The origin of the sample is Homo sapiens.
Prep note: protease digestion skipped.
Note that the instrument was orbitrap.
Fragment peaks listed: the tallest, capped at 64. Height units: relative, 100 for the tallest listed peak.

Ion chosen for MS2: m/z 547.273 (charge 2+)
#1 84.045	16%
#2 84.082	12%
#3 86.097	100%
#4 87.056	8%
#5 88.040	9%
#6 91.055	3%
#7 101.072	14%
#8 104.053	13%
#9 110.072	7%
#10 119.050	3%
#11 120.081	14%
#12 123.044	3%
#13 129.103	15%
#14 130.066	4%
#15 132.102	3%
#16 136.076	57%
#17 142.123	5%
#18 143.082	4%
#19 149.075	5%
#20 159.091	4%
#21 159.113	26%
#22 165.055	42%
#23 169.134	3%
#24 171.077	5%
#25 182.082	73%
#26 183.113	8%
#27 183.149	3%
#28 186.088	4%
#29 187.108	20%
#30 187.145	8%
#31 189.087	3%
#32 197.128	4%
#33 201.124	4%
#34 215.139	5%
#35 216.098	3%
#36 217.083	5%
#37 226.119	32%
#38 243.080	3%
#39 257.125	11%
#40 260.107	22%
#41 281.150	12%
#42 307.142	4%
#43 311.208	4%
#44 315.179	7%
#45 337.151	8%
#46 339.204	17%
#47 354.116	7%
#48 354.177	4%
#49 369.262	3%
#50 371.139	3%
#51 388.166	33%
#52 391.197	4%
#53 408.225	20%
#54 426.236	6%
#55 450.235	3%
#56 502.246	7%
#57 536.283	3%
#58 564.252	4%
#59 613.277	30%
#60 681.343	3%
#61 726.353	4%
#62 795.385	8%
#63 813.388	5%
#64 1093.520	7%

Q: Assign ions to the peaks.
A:
imm. Q-NH3	84.045
imm. L/I	86.097
imm. Q	101.072
imm. M	104.053
imm. Y	136.076
internal-SV-CO	159.113
y1	182.082
internal-IS-H2O	183.113
internal-SV	187.108
internal-IS	201.124
internal-QP	226.119
b2-NH3	243.080
internal-QQ	257.125
b2	260.107
y2	281.150
internal-PQI	339.204
internal-QQP	354.177
b3-NH3	371.139
b3	388.166
internal-PQIS	426.236
b5	613.277
b7-H2O	795.385
b7	813.388

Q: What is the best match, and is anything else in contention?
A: MQQPQISVY - very strong

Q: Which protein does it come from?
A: Polyhomeotic-like protein 3 (PHC3, Q8NDX5), residues 31 to 39.

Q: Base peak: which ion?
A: The m/z 86.097 peak is imm. L/I, meaning the immonium ion of leucine or isoleucine.